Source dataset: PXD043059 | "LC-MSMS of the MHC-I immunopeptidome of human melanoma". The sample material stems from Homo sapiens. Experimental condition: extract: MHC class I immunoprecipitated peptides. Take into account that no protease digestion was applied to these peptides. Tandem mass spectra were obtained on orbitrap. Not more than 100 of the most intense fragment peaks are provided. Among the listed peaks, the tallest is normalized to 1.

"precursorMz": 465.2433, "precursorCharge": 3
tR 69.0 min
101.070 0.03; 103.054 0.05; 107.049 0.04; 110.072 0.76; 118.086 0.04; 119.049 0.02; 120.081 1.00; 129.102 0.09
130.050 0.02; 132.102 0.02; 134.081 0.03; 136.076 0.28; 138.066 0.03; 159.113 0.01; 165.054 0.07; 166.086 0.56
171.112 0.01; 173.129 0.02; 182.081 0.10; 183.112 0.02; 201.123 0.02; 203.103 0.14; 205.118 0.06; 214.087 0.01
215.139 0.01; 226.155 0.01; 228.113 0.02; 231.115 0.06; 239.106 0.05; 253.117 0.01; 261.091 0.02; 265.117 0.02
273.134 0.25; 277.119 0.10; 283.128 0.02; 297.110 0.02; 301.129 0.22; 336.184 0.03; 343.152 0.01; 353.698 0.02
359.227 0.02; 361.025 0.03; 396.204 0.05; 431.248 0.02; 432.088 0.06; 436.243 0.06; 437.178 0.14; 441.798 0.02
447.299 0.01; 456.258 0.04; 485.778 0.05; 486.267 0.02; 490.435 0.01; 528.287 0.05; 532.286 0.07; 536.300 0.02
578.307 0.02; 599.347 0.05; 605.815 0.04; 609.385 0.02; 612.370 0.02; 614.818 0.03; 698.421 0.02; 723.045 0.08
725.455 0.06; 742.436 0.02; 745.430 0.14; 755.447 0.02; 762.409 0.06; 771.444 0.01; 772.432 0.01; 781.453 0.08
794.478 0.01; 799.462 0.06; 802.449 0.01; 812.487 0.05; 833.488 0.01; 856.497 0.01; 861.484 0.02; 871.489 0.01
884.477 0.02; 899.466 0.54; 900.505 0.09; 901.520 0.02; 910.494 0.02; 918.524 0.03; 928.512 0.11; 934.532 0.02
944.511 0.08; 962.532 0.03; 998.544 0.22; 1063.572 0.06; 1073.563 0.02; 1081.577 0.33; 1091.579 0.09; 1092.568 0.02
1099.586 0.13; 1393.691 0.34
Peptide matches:
1) HYLTRVEVTEF, 0.99
Mods: none
Chemical formula: C64H96N16O19
Precursor mass error: +3.1 ppm
Share of listed intensity explained: 58%
Backbone bonds with an ion: 6 of 10
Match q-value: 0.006
From protein: Protein SET (SET, Q01105)
Protein positions: 118-128
Taxon: Homo sapiens
Observed mass: 1392.708 Da
Order not fixed by the main ion series: H1-Y2, L3-R5, V6-E7
Fragment ions:
  166.086 y1
  301.129 b2
  336.184 b5++
  899.466 b7
  998.544 b8
  1099.586 b9
  614.818 b10++
  277.119 y2-H2O
  396.204 b3-H2O
  1081.577 b9-H2O
  605.815 b10-H2O++
  273.134 a2
  173.129 internal VT-CO
  183.112 internal VT-H2O
  201.123 internal VT
  215.139 internal LT
  486.267 internal TRVE
  110.072 immonium H
  120.081 immonium F
  136.076 immonium Y